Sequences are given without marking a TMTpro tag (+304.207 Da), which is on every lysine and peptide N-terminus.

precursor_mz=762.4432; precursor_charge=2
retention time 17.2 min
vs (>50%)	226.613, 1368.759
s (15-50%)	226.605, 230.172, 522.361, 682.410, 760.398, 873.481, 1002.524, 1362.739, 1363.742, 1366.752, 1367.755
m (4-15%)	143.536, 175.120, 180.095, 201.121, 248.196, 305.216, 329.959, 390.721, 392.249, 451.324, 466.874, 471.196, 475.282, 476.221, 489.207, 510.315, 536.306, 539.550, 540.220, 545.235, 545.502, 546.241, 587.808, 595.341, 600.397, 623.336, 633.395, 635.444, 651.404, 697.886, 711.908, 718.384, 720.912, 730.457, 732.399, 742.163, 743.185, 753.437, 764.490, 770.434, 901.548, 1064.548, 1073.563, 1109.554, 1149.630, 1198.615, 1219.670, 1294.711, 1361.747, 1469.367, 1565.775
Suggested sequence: SSGSHLEAK
Certainty: secure, 99%
Mods: only the fixed ones
Chemical formula: C53[13C]14H112N14[15N]4O21
Calculated mass: 1522.8601 Da
Matched intensity: 27%
Cleavages seen: 7 of 8
From protein: Voltage-gated monoatomic cation channel TMEM109 (Tmem109, Q3UBX0)
Location: 207-215
Protein's organism: Mus musculus
Measured neutral mass: 1522.872 Da
Stretches of unproven order: S2-G3
Annotation:
  305.216 whole tag
  392.249 b1
  451.324 y1
  522.361 y2
  536.306 b3
  595.341 a4
  623.336 b4
  633.395 y3-H2O
  651.404 y3
  732.399 a5
  753.437 p-H2O 2+
  760.398 b5
  764.490 y4
  873.481 b6
  901.548 y5
  1002.524 b7
  1073.563 b8

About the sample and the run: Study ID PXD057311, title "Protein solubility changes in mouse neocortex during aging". Species sampled: Mus musculus. Experimental condition: run type: fraction series; material: neocortex; fraction: basic pH fraction 64. Peptides were produced with trypsin as the protease. Mass spectrometer Orbitrap Exploris 480, fragmentation HCD.